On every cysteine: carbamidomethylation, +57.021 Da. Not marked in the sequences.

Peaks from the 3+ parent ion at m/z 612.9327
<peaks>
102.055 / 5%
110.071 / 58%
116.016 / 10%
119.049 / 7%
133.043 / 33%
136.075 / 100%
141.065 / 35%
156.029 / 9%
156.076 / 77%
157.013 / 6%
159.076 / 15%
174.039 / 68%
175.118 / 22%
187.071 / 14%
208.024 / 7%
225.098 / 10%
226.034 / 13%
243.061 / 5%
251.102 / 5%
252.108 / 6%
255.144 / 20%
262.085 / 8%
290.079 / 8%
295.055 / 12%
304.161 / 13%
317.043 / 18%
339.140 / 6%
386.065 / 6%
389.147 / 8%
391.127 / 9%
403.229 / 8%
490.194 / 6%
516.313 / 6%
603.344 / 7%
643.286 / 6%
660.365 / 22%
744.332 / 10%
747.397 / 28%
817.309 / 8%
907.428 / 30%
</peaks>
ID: ADYESHNLYTCEVVH (high, 90%)
Modified residues: only the fixed ones
Calculated monoisotopic mass: 1835.7785 Da
Mass error: -1.2 ppm
Matched intensity: 55%
Neutral mass: 1835.776 Da
Specificity: one end was not made by the enzyme
Order not fixed by the main ion series: A1-D2, Y3-N7, L8-Y9, C11-V13
Fragment annotation: Imm-E (102.055), Imm-H (110.071), Imm-C(cam) (133.043), Imm-Y (136.075), y1 (156.076), a2 (159.076), b2 (187.071), SH internal (225.098), HN internal (252.108), y2 (255.144), TC internal (262.085), CE internal (290.079), SHN internal (339.140), CEV internal (389.147), TCE internal (391.127), TCEV internal (490.194), y5 (643.286), y6 (744.332), b7 (817.309)

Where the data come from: Sample species: Rattus norvegicus. Recorded for this sample: method: nanoLC-MS/MS, data-dependent acquisition, label-free. Peptides were produced with trypsin as the protease.